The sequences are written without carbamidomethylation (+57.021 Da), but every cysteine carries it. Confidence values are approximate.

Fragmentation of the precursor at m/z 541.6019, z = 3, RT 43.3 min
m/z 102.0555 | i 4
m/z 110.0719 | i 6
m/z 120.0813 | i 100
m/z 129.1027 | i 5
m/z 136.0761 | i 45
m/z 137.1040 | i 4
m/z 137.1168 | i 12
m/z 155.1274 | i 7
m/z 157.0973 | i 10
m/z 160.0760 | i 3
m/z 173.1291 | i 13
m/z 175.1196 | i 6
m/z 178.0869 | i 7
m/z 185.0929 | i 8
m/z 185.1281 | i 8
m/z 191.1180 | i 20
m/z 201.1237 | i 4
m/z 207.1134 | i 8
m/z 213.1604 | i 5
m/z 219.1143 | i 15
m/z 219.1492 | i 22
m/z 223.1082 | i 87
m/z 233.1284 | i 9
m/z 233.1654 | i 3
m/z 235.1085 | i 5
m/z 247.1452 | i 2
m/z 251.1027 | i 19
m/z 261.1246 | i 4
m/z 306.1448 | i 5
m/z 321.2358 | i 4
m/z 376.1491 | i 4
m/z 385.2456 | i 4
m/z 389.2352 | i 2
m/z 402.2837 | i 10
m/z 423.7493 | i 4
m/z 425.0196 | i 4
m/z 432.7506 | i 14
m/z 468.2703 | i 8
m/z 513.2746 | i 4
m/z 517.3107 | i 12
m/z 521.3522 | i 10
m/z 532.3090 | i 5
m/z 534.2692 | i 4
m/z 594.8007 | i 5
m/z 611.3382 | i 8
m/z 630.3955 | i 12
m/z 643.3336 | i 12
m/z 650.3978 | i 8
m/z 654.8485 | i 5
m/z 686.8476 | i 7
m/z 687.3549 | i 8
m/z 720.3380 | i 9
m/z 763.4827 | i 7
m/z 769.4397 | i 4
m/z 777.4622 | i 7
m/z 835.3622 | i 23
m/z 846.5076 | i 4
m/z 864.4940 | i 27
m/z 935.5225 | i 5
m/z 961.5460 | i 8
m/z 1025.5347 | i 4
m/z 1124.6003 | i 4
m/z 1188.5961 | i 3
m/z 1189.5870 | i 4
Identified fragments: 155.1274 (y1 +K[Label:13C(6)15N(2)]) | 321.2358 (y2 +R[Label:13C(6)15N(4)]) | 521.3522 (y4 +SI) | 650.3978 (y5 +E) | 763.4827 (y6 +L) | 1025.5347 (y8 +DM[Oxidation]) | 513.2746 (y8++) | 1188.5961 (y9 +Y) | 594.8007 (y9++) | 643.3336 (y10++ +P) | 686.8476 (y11++ +S) | 251.1027 (b2 +SY) | 137.1168 (y1-H2O) | 961.5460 (y8-CH4SO) | 1124.6003 (y9-CH4SO) | 654.8485 (y11-CH4SO++) | 223.1082 (a2) | 376.1491 (int(PYD)) | 102.0555 (Imm-E) | 136.0761 (Imm-Y) | 687.3549 (y11++ M+1)
Proposed sequence: SYSPYDM[Oxidation]LESIR[Label:13C(6)15N(4)]K[Label:13C(6)15N(2)] (0.99)
Modifications: oxidation on M7, a heavy SILAC label on R12 and a heavy SILAC label on K13 | Elemental formula: C58[13C]12H109N11[15N]6O24S | Monoisotopic mass: 1621.7777 Da | Mass error: +3.8 ppm | Explained intensity: 38% | Cleavages seen: 9 of 12 | Order not fixed by the main ion series: S1-Y2, D6-M7, S10-I11

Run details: Peptides were produced with trypsin as the protease. Spectra were acquired by HCD fragmentation; the instrument was Q Exactive.